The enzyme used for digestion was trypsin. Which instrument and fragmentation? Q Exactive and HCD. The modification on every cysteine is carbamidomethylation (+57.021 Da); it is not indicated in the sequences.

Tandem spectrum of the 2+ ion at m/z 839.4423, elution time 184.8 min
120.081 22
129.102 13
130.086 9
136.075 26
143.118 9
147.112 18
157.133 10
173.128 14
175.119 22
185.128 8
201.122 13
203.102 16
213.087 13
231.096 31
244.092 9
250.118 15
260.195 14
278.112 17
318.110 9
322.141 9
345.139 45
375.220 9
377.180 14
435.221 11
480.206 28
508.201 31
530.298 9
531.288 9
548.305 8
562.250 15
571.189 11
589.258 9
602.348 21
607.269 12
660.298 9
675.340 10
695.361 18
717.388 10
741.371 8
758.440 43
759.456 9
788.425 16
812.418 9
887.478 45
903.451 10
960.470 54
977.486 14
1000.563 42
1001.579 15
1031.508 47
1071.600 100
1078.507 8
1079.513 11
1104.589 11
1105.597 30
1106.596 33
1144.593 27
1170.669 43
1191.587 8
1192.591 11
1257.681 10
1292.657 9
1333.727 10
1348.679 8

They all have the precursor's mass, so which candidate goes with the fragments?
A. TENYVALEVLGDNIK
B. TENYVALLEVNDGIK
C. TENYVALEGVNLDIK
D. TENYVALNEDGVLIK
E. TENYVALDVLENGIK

The answer is C.

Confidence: fairly confident, 90%
Fragment assignments: 129.10: y1-H2O, 130.09: y1-NH3, 136.08: imm. Y, 147.11: y1, 157.13: internal AL-CO, 185.13: internal AL, 203.10: a2, 213.09: b2-H2O, 231.10: b2, 244.09: internal EN, 250.12: internal NY-CO, 260.20: y2, 278.11: internal NY, 345.14: b3, 375.22: y3, 377.18: internal NYV, 480.21: a4, 508.20: b4, 589.26: b5-H2O, 602.35: y5, 607.27: b5, 660.30: b6-H2O, 758.44: y7, 887.48: y8, 1000.56: y9, 1071.60: y10, 1170.67: y11, 1333.73: y12